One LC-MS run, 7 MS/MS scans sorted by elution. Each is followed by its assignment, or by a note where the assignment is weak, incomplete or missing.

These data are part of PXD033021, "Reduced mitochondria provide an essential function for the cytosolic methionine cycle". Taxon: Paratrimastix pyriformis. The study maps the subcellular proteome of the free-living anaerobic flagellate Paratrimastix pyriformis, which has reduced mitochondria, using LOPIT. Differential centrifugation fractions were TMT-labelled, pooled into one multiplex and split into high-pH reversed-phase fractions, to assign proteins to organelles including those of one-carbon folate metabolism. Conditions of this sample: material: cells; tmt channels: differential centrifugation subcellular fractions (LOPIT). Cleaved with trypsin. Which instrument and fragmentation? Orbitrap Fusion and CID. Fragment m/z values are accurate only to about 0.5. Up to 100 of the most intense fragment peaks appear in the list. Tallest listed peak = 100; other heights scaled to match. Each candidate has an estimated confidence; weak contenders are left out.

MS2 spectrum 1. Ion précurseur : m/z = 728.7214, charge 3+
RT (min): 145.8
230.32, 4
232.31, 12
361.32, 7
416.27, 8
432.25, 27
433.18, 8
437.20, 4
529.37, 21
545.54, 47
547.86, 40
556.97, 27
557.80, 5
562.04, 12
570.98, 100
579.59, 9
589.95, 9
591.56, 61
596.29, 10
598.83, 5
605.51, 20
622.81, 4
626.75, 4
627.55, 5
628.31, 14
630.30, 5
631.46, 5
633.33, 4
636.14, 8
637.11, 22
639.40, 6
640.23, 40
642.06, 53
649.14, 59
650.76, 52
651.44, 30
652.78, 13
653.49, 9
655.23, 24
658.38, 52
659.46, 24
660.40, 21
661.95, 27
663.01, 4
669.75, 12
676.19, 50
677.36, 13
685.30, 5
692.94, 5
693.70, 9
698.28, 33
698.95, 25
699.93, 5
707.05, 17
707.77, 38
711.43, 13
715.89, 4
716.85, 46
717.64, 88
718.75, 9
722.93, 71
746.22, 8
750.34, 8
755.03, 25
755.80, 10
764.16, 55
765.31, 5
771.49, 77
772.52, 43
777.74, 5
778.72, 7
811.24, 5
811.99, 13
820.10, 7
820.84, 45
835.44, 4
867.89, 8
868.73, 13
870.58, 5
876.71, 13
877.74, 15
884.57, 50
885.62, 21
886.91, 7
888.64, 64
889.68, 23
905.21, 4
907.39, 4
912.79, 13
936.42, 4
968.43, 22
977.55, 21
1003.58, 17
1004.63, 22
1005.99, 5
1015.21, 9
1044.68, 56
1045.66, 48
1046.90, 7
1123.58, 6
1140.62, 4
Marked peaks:
232.31 → y2 +GR
361.32 → y3 +E
432.25 → y4 +A
545.54 → y5 +L
658.38 → y6 +L
771.49 → y7 +I
884.57 → y8 +I
1044.68 → y9 +C[Carbamidomethyl]
591.56 → y10^2+ +H
649.14 → y11^2+ +N[Deamidated]
416.27 → b1 +[TMT6plex]-W
529.37 → b2 +I
888.64 → b5 +FPD
1003.58 → b6 +N[Deamidated]
1140.62 → b7 +H
570.98 → b7^2+
650.76 → b8^2+ +C[Carbamidomethyl]
707.77 → b9^2+ +I
764.16 → b10^2+ +I
820.84 → b11^2+ +L
912.79 → b13^2+ +LA
870.58 → b5-18
1123.58 → b7-17
755.03 → y13^2+ or b10-18^2+
722.93 → precursor-18^3+
433.18 → y4 isotope
659.46 → y6 isotope
772.52 → y7 isotope
885.62 → y8 isotope
889.68 → b5 isotope
Interpretation: [TMT6plex]-WIFPDN[Deamidated]HC[Carbamidomethyl]IILLAEGR [0.98]

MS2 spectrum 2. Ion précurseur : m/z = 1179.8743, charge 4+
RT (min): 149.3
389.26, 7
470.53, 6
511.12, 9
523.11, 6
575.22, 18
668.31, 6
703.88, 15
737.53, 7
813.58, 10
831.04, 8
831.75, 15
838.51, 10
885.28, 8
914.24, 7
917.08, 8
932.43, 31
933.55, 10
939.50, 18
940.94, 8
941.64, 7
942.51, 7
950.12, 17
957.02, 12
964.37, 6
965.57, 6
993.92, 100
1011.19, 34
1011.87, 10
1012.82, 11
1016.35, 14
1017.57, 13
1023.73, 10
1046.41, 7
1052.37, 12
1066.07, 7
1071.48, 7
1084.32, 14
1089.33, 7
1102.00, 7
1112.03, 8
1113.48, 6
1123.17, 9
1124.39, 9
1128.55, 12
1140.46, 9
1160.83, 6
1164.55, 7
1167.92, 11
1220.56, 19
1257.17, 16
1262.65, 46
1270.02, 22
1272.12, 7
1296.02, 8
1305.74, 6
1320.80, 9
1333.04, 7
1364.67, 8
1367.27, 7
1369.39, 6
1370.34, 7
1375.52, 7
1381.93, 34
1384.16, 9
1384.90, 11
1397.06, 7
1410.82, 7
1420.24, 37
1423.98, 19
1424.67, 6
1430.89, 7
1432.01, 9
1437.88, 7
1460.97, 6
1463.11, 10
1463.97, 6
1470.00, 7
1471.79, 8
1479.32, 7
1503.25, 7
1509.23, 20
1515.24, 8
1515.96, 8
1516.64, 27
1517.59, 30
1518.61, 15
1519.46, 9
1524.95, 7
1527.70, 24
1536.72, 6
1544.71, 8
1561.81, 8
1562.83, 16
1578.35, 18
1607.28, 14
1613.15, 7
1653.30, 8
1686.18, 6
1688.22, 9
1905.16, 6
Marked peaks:
389.26 → y3 +TIR
575.22 → y5 +GE
932.43 → y8 +TQQ
1561.81 → y14
1653.30 → y29^2+
511.12 → b3 +[TMT6plex]-API
737.53 → b5 +LI
838.51 → b6 +T
939.50 → b7 +T
993.92 → b14^2+
1220.56 → b19^2+
1270.02 → b20^2+ +V
1384.16 → b22^2+ +DL
1420.24 → b23^2+ +A
1463.11 → b24^2+ +S
1527.70 → b25^2+ +E
1578.35 → b26^2+ +T
1607.28 → b27^2+ +G
1410.82 → b23-18^2+
933.55 → y8 isotope
Interpretation: [TMT6plex]-APILITTPM[Oxidation]VQ[Deamidated]SMK[TMT6plex]PGSVIVDLASETGGNC[Carbamidomethyl]QLTQQGETIR [0.55] / [TMT6plex]-APILITTPMVQ[Deamidated]SM[Oxidation]K[TMT6plex]PGSVIVDLASETGGNC[Carbamidomethyl]QLTQQGETIR [0.35]
The site of the modification is ambiguous.

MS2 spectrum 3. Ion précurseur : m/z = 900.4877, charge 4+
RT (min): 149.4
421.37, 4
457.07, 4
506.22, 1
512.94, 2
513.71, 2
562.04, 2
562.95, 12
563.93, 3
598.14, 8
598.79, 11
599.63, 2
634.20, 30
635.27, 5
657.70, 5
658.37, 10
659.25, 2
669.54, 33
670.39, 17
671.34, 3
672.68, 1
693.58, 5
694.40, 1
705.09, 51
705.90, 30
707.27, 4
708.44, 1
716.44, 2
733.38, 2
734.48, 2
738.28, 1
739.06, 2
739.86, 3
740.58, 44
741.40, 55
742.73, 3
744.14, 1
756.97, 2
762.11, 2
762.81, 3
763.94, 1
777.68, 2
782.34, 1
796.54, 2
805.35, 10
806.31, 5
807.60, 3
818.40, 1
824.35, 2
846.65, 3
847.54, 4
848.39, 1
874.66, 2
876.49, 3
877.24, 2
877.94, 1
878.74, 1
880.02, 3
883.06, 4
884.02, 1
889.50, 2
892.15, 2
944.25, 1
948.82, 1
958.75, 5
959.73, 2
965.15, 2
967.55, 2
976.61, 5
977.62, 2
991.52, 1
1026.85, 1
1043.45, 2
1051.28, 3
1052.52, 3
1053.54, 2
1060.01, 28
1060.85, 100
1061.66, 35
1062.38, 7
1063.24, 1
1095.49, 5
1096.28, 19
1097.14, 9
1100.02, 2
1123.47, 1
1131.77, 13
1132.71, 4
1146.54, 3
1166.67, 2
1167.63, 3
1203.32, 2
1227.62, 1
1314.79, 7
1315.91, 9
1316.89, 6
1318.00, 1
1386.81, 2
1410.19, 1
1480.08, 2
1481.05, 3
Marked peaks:
707.27 → y6
1146.54 → y11
1314.79 → y13 +PA
693.58 → y14^2+ +A
1060.01 → y23^2+
1095.49 → y24^2+ +A
562.95 → b10^2+
634.20 → b12^2+ +AA
669.54 → b13^2+ +A
705.09 → b14^2+ +A
740.58 → b15^2+ +A
708.44 → y6 isotope
Interpretation: [TMT6plex]-SLTPAAAALVAAAAAPAPGPAATAAPASPAALDVC[Carbamidomethyl]TGR picked at isotope +1 [0.60]

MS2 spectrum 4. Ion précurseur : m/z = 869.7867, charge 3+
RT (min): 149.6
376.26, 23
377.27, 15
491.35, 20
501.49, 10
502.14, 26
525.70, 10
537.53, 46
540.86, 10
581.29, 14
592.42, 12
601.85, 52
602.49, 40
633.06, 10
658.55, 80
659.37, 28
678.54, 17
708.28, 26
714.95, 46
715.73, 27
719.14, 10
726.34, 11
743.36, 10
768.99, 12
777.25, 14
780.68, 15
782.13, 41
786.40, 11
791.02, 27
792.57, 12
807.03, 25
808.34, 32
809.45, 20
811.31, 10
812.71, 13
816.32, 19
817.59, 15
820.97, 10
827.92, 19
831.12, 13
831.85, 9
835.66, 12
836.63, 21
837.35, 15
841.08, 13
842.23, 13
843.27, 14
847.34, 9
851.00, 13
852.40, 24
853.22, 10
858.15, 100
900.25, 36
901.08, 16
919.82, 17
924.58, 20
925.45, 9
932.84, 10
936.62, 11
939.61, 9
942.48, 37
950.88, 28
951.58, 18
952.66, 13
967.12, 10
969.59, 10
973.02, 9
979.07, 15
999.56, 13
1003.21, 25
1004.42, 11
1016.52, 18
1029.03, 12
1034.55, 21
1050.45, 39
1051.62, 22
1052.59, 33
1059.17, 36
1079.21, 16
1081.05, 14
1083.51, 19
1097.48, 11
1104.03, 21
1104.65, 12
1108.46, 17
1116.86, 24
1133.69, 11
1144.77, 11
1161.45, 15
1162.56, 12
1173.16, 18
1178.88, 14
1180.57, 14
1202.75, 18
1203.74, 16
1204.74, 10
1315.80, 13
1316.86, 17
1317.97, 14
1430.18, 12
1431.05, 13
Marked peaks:
376.26 → y1 +K[TMT6plex]
491.35 → y2 +D
592.42 → y3 +T
808.34 → y5 +TD
936.62 → y6 +Q
1050.45 → y7 +N
1079.21 → y16^2+
726.34 → b4
601.85 → b8^2+
658.55 → b9^2+ +L
714.95 → b10^2+ +I
900.25 → b13^2+ +QNQ
708.28 → b4-18
809.45 → y5 isotope
1051.62 → y7 isotope
Interpretation: [TMT6plex]-YGEFYLAELIQNQTDTDK[TMT6plex] picked at isotope +1 [0.90]

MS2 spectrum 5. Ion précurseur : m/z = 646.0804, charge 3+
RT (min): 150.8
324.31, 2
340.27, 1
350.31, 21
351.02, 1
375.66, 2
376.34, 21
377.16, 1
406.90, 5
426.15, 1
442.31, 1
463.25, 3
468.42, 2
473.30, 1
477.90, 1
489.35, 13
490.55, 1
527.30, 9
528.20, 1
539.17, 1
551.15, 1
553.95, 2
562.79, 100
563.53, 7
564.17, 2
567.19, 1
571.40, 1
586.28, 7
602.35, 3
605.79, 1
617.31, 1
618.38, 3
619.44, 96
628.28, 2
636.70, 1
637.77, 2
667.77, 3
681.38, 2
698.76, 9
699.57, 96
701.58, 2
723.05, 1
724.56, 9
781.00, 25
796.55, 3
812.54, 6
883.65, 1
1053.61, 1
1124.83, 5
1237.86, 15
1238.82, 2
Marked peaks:
376.34 → y1 +K[TMT6plex]
489.35 → y2 +L
602.35 → y3 +L
699.57 → y4 +P
350.31 → y4^2+
812.54 → y5 +L
406.90 → y5^2+
586.28 → b4
796.55 → b6 +PI
463.25 → b7^2+ +E
527.30 → b8^2+ +Q
1124.83 → b9 +A
562.79 → b9^2+
1237.86 → b10 +L
619.44 → b10^2+
724.56 → b12^2+ +PL
781.00 → b13^2+ +L
618.38 → y9-18^2+
377.16 → y1 isotope
1238.82 → b10 isotope
Interpretation: [TMT6plex]-SGVLPIEQALPLLK[TMT6plex] [0.99]

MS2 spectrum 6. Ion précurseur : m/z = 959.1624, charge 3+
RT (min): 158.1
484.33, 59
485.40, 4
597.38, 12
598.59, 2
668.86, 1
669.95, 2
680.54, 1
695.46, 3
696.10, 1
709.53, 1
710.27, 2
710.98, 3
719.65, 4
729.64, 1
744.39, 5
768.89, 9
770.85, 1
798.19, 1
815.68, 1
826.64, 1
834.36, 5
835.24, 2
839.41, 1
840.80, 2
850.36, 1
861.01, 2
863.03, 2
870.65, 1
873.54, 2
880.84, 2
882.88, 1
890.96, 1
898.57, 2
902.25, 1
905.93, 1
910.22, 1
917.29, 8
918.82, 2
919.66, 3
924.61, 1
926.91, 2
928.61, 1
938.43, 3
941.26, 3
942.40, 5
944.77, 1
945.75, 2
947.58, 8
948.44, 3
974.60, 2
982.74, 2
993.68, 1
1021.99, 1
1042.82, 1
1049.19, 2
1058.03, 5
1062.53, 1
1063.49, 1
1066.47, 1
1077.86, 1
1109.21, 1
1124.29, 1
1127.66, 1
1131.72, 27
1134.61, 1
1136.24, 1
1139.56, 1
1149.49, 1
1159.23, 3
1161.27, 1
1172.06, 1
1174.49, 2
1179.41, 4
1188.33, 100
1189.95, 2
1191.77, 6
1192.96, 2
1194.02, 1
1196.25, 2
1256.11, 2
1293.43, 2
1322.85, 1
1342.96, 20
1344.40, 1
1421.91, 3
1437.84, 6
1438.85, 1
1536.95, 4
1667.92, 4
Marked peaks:
484.33 → y4
597.38 → y5 +L
744.39 → y6 +F
1191.77 → y10
1159.23 → y19^2+
768.89 → y13^2+ or b11^2+
485.40 → y4 isotope
1192.96 → y10 isotope
Interpretation: [TMT6plex]-SLQYEC[Carbamidomethyl]INTVVM[Oxidation]GC[Carbamidomethyl]TEFLPLVR picked at isotope +1 [0.80] / [TMT6plex]-SLQYEC[Carbamidomethyl]IN[Deamidated]TVVM[Oxidation]GC[Carbamidomethyl]TEFLPLVR [0.10]
A deamidated peptide is hard to tell from a heavier isotope of the unmodified one.

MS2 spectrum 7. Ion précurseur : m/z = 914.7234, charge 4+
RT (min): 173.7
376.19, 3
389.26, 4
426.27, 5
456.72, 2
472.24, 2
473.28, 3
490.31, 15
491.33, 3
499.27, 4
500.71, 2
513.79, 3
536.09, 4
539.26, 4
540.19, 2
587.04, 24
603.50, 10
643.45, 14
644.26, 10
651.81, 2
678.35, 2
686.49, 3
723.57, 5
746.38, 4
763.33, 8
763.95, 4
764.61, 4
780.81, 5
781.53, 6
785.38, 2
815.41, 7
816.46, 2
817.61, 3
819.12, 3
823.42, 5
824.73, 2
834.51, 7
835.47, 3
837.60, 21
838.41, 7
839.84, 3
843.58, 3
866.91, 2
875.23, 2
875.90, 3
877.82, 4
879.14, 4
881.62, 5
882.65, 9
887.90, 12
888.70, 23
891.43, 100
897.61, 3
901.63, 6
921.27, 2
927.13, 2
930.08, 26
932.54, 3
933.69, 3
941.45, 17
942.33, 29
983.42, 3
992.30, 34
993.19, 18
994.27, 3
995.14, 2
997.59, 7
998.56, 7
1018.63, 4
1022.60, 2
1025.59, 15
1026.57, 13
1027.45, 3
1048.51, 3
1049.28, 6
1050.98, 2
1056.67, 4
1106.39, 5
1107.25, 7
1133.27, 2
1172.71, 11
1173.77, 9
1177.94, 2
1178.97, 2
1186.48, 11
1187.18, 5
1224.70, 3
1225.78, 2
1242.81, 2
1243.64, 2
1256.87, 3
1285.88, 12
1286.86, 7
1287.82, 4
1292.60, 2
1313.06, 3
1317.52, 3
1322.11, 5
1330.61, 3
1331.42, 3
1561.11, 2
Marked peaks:
376.19 → y1 +K[TMT6plex]
490.31 → y2 +N
603.50 → y3 +L
763.33 → y4 +C[Carbamidomethyl]
834.51 → y5 +A
997.59 → y6 +Y
1224.70 → y9 +GGI
891.43 → y14^2+
941.45 → y15^2+ +T
992.30 → y16^2+ +T
1186.48 → y19^2+ +C[Carbamidomethyl]DI
1242.81 → y20^2+ +L
426.27 → b2 +[TMT6plex]-PV
539.26 → b3 +L
686.49 → b4 +M[Oxidation]
815.41 → b5 +E
1025.59 → b7 +PI
1172.71 → b8 +F
587.04 → b8^2+
1285.88 → b9 +L
643.45 → b9^2+
837.60 → b12^2+ +C[Carbamidomethyl]DI
887.90 → b13^2+ +T
472.24 → y2-18
491.33 → y2 isotope
835.47 → y5 isotope
1173.77 → b8 isotope
1225.78 → y9 isotope
1286.86 → b9 isotope
Interpretation: [TMT6plex]-PVLM[Oxidation]EPIFLC[Carbamidomethyl]DITTPQEAMGGIYAC[Carbamidomethyl]LNK[TMT6plex] [0.99]